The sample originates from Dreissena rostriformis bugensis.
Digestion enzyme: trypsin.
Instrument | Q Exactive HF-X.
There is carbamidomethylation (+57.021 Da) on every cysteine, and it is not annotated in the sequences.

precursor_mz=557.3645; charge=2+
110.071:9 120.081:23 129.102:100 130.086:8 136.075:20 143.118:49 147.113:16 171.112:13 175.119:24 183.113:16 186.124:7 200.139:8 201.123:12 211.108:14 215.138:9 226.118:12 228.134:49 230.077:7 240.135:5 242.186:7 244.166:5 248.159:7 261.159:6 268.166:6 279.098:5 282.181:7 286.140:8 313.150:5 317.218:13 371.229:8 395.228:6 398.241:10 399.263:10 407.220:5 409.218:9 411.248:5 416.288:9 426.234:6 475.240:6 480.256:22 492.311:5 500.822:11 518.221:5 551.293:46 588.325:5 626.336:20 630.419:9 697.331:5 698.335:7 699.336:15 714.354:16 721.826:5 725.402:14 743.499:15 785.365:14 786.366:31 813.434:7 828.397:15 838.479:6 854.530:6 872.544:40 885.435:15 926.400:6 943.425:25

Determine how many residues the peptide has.
Peptide length = 10 residues.

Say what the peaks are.
129.102  y1-H2O
130.086  y1-NH3
147.113  y1
242.186  b2
317.218  y3
371.229  b3
399.263  b7++
416.288  y4
492.311  y9-NH3++
500.822  y9++
630.419  y6
743.499  y7
854.530  b8
872.544  y8

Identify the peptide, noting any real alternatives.
IKELTLVGLK (secure)